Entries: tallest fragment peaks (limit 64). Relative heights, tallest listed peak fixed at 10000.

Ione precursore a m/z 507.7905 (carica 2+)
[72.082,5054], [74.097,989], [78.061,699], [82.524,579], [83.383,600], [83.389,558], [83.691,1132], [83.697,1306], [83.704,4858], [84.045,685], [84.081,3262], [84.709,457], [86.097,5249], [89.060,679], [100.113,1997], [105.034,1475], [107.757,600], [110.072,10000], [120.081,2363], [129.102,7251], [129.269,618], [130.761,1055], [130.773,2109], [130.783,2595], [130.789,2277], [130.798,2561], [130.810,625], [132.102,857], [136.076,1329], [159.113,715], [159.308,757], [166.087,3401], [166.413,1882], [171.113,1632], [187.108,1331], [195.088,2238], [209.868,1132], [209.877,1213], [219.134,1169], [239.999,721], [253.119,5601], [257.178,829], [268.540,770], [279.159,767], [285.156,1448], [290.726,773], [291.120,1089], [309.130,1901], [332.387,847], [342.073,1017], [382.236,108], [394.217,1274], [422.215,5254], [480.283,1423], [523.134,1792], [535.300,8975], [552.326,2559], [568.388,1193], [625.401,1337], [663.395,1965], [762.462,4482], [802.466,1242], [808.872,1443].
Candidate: HGNIIKVSF
Confidence in the match: almost certain, 99%
Error: +0.6 ppm | Bonds covered: 7 of 8 | From protein: TATA-binding protein-associated factor 2N (TAF15, Q92804) | Residues: 309-317 | Species: Homo sapiens | Precursor neutral mass: 1013.566 Da | Residues whose order the peaks leave open: H1-G2
Peak labels:
* 72.082 = immonium V
* 84.081 = immonium K-NH3
* 86.097 = immonium L/I
* 110.072 = immonium H
* 120.081 = immonium F
* 159.113 = internal VS-CO
* 166.087 = y1
* 187.108 = internal VS
* 195.088 = b2
* 253.119 = y2
* 285.156 = internal GNI
* 291.120 = b3-H2O
* 309.130 = b3
* 422.215 = b4
* 480.283 = y4
* 535.300 = b5
* 663.395 = b6
* 762.462 = b7

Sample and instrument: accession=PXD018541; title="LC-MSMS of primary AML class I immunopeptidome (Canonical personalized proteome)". Origin (species): Homo sapiens. Sample conditions: material: leukemic blasts; clinical group: acute myeloid leukemia; extract: MHC class I peptides. The peptides were not produced by a protease digestion step. MS instrument: Q Exactive HF.